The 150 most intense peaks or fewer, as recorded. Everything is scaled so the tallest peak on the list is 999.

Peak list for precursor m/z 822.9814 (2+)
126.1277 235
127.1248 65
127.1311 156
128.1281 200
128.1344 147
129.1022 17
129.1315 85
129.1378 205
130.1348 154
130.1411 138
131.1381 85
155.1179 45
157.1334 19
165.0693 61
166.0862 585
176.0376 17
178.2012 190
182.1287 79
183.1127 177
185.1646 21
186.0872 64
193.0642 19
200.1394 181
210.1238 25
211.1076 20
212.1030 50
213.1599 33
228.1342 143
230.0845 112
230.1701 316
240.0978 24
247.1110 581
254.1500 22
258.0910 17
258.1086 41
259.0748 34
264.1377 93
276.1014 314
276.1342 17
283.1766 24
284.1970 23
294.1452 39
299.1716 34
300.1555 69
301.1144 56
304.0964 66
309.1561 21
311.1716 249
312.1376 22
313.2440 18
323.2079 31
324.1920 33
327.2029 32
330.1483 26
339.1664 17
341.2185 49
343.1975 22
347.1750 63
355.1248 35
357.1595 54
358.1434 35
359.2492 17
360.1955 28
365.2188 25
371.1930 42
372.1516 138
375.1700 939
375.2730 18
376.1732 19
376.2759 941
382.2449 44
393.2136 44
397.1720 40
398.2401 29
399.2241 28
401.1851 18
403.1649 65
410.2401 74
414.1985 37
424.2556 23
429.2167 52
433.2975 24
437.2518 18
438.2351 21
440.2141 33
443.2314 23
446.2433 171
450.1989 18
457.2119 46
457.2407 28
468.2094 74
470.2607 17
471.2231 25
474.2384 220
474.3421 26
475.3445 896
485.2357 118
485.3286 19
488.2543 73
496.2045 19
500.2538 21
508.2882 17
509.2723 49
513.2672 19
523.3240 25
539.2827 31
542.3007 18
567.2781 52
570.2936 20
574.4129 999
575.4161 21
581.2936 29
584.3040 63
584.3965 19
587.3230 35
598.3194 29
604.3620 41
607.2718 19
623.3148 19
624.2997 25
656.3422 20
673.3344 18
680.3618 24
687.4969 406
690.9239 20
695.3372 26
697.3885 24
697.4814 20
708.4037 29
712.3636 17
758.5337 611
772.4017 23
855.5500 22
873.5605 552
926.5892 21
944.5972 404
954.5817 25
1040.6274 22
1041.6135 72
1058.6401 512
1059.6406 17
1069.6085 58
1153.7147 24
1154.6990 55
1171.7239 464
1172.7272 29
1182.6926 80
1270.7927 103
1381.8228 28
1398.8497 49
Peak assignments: y1 = 376.2759 | y2 = 475.3445 | y3 = 574.4129 | y4 = 687.4969 | y5 = 758.5337 | y6 = 873.5605 | y7 = 944.5972 | y8 = 1058.6401 | y9 = 1171.7239 | y10 = 1270.7927 | y11 = 1398.8497 | b2 = 247.1110 | b3 = 375.1700 | b4 = 474.2384 | b5 = 587.3230 | b7 = 772.4017 | y1-NH3 = 359.2492 | y6-H2O = 855.5500 | y7-H2O = 926.5892 | y8-H2O = 1040.6274 | y8-NH3 = 1041.6135 | y9-H2O = 1153.7147 | y9-NH3 = 1154.6990 | y11-NH3 = 1381.8228 | y11-H2O++ = 690.9239 | b2-CH4SO = 183.1127 | b3-CH4SO = 311.1716 | b3-H2O = 357.1595 | b3-NH3 = 358.1434 | b4-CH4SO = 410.2401 | b4-NH3 = 457.2119 | b5-CH4SO = 523.3240 | b5-NH3 = 570.2936 | b7-CH4SO = 708.4037 | a3 = 347.1750 | a4 = 446.2433 | int VL-CO = 185.1646 | int NA = 186.0872 | int QV-CO = 200.1394 | int VL = 213.1599 | int QV = 228.1342 | int ADA = 258.1086 | int M(+15.99)Q = 276.1014 | int AIV = 284.1970 | int LNA = 299.1716 | int DAI = 300.1555 | int NAD = 301.1144 | int VLN = 327.2029 | int QVL = 341.2185 | int ADAI = 371.1930 | int NADA = 372.1516 | int VLNA = 398.2401 | int DAIV = 399.2241 | int LNAD = 414.1985 | int M(+15.99)QVL = 488.2543 | intact tag = 230.1701 | tag reporter = 126.1277 | tag reporter = 127.1248 | tag reporter = 127.1311 | tag reporter = 128.1281 | tag reporter = 128.1344 | tag reporter = 129.1315 | tag reporter = 129.1378 | tag reporter = 130.1348 | tag reporter = 130.1411 | tag reporter = 131.1381 | b3 isotope = 376.1732 | y3 isotope = 575.4161 | y8 isotope = 1059.6406 | y9 isotope = 1172.7272
Interpretation: VM(+15.99)QVLNADAIVVK(+229.16)
P(correct): 99%
Modifications: oxidation on M2 and a TMT 6/10/11-plex tag on K13
Formula: C70[13C]4H130N17[15N]O21S
Calculated monoisotopic mass: 1643.9483 Da
Intensity explained: 78%
Cleavages seen: 11 of 12
From protein: Staphylococcal nuclease domain-containing protein 1 (Snd1, Q78PY7)
Protein positions: 347-359
Neutral mass: 1643.948 Da
Order taken from the database: V1-M2

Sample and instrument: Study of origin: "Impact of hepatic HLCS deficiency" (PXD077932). The origin of the sample is Mus musculus. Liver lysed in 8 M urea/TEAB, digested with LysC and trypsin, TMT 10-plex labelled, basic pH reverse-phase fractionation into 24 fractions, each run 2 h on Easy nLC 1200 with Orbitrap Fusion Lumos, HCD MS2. Recorded for this sample: run type: fraction series; material: liver; genotype: Hlcs floxed; time: 24 h fasted; tmt mix: eGFP-injected control and iCre-injected Hlcs liver knockout; fraction: 14. The proteins had been digested by trypsin. Setup: Orbitrap Fusion Lumos, HCD.